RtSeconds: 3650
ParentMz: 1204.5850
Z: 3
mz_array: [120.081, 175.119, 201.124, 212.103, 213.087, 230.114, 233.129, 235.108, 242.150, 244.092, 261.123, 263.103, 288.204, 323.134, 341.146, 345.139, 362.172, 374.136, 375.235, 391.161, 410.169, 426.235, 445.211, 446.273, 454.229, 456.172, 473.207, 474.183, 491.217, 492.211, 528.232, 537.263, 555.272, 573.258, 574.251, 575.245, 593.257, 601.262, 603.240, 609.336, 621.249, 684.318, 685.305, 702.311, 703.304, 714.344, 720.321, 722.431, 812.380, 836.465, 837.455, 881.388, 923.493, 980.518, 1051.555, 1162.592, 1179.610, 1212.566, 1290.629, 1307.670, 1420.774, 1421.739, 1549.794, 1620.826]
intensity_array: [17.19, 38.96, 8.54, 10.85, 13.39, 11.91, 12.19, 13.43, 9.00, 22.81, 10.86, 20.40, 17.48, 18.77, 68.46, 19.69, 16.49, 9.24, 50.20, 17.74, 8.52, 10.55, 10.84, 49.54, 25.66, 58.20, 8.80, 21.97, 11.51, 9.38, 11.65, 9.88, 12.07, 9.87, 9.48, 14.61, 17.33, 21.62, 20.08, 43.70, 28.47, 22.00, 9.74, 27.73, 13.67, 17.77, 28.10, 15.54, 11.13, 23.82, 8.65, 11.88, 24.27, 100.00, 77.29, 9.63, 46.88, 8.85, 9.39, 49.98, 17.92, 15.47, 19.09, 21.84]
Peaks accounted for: 120.08: Imm-F, 175.12: y1, 201.12: SL internal, 212.10: PGG internal, 213.09: b2-18, 230.11: TQ internal, 233.13: PY-28 internal, 235.11: YA internal, 242.15: LQ internal, 244.09: QD internal, 261.12: PY internal, 263.10: DF internal, 288.20: y2, 341.15: b3-18, 345.14: TQD internal, 362.17: DFV internal, 375.24: y3, 391.16: QDF internal, 446.27: y4, 454.23: PGGEI internal, 456.17: b4-18, 474.18: b4, 492.21: TQDF internal, 593.26: a5, 601.26: PYPGGE internal, 603.24: b5-18, 609.34: y5, 621.25: b5, 702.31: b6-18, 720.32: b6, 836.47: y7, 923.49: y8, 980.52: y9, 1051.56: y10, 1162.59: y11-17, 1179.61: y11, 1307.67: y12, 1549.79: y14, 1620.83: y15
Peptide matches:
1) ETQDFVPYPGGEITEGASLAELQQAGSNLYASIR, probability 99%
Calculated monoisotopic mass: 3610.7427 Da
Error: -2.6 ppm
Share of listed intensity explained: 78%
Backbone bonds with an ion: 16 of 33
Protein match: 6-phosphogluconolactonase (AFUA_2G05240, Q4WHI9)
Residues: 270-303
Order not fixed by the main ion series: E1-D4, P7-L19, E21-L22, N28-L29

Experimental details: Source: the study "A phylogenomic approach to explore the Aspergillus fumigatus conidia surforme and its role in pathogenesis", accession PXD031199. Sample details: material: conidial surface peptides (trypsin shaving); medium: potato dextrose agar. Protease used: trypsin. The instrument was Q Exactive HF.